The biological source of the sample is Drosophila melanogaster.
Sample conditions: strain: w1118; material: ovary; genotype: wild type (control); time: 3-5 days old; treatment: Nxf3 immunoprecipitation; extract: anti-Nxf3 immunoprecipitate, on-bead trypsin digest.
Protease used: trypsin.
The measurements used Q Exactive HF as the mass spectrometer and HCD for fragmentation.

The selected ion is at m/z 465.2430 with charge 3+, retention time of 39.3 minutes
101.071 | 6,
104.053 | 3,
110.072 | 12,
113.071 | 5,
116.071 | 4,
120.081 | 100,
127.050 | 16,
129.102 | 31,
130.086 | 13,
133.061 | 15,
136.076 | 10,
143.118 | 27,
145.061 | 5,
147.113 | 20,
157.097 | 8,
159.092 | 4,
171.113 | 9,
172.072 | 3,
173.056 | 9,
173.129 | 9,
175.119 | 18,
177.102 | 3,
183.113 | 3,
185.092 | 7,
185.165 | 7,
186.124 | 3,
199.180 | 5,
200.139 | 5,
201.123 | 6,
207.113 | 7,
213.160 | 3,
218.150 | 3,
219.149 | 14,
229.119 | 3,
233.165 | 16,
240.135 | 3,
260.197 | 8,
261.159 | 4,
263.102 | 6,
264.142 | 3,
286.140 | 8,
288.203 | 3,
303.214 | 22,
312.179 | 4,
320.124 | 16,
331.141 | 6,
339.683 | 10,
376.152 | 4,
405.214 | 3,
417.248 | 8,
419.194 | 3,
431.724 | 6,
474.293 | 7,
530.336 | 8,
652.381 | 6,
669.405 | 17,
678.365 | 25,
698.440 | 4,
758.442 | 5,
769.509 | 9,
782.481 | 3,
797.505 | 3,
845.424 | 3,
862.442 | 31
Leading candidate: VFDGIPSPYDKR, highly likely, 90%
Elemental formula: C64H96N16O19 | Mass error: +2.4 ppm | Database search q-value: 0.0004 | Protein: Large ribosomal subunit protein uL13 (RpL13A, Q9VNE9) | Residues: 106-117 | Species: Drosophila melanogaster | Residues the ladder does not order: V1-G4, P6-S7, P8-D10
Ions assigned:
- immonium F, 120.081
- y7, 862.442
- y5, 678.365
- y2, 303.214
- y1, 175.119
- FDG internal, 320.124
- a2, 219.149
- immonium Y, 136.076
- y5++, 339.683
- DGI internal, 286.140
- y7++, 431.724
- PYD internal, 376.152
- y7-NH3, 845.424
- b4, 419.194